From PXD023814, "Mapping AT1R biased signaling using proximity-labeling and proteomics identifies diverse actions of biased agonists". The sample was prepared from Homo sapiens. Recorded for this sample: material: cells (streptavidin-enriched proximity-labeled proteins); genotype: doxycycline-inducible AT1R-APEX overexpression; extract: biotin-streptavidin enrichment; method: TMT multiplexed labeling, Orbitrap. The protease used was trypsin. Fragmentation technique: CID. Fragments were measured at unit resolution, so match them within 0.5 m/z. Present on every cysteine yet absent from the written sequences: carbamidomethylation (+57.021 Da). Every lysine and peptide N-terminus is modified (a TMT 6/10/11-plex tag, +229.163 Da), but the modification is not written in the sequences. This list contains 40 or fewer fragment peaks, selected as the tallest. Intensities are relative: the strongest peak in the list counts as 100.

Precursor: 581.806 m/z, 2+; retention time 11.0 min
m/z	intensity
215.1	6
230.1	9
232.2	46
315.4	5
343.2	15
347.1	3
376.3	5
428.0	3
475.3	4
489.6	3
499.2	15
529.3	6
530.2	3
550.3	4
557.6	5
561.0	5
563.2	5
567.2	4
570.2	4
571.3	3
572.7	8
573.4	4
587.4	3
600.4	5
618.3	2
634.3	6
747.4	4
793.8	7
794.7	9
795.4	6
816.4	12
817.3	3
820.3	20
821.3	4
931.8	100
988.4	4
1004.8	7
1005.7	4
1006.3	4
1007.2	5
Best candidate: IWASEDGR (0.50); else IWATDDGR (0.45)
The fragments do not clearly separate these candidates.
Observed mass: 1161.597 Da
Annotated peaks under the best match:
215.1	6	y2-NH3
230.1	9	n/a
232.2	46	y2
315.4	5	a1
343.2	15	b1
347.1	3	y3
376.3	5	n/a
428.0	3	n/a
475.3	4	n/a
489.6	3	n/a
499.2	15	n/a
529.3	6	b2
530.2	3	b2 M+1
550.3	4	n/a
557.6	5	n/a
561.0	5	n/a
563.2	5	y5
567.2	4	n/a
570.2	4	n/a
571.3	3	n/a
572.7	8	precursor-H2O^2+
573.4	4	n/a
587.4	3	n/a
600.4	5	b3
618.3	2	n/a
634.3	6	y6
747.4	4	n/a
793.8	7	n/a
794.7	9	n/a
795.4	6	n/a
816.4	12	b5
817.3	3	b5 M+1
820.3	20	y7
821.3	4	y7 M+1
931.8	100	b6
988.4	4	b7
1004.8	7	n/a
1005.7	4	n/a
1006.3	4	n/a
1007.2	5	n/a